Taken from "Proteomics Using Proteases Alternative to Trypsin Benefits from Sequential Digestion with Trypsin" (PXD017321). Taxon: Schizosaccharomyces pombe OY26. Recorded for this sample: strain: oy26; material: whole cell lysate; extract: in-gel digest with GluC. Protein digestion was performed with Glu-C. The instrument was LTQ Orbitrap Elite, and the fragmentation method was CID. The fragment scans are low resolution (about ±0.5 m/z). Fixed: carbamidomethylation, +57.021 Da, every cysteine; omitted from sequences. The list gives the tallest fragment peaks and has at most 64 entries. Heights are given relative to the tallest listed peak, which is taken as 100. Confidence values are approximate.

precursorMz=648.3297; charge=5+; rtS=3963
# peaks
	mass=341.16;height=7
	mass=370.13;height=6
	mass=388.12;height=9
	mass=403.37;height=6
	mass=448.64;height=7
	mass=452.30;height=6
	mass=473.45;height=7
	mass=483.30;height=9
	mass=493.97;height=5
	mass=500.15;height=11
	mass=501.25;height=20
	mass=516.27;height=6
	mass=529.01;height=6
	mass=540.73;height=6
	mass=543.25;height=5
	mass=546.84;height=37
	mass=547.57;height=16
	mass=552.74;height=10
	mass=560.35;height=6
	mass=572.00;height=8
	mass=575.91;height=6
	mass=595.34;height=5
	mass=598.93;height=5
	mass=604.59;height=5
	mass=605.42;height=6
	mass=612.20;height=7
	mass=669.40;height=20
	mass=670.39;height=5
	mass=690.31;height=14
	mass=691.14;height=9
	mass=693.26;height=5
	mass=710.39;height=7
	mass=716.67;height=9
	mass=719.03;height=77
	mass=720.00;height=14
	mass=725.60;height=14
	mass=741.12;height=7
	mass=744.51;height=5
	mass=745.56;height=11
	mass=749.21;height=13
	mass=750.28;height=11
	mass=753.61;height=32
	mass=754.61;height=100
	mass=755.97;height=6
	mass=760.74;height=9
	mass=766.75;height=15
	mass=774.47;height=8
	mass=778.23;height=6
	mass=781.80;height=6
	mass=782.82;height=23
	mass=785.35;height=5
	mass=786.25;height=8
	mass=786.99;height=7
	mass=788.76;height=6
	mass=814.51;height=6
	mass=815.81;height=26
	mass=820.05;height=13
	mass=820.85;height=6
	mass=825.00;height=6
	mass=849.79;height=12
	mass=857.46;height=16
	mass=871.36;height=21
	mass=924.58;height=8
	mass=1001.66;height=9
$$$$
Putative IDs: {"NLIKAEPKITKFDTMAGDGDCGTTLKRGAE": "99%"}
Elemental formula: C137H229N39O47S2
Stretches of unproven order: N1-I3, K4-E6, P7-K11, F12-T14, D18-T23, T24-L25, K26-E30
Marked peaks: 560.35 y5, 774.47 y7, 690.31 y13^2, 719.03 y14^2, 754.61 y15^2, 820.05 y16^2, 1001.66 y19^2, 341.16 b3, 669.40 b6, 543.25 y5-17, 745.56 y15-18^2, 452.30 b4-17, 546.84 y10^2 or y16^3, 670.39 b6 M+1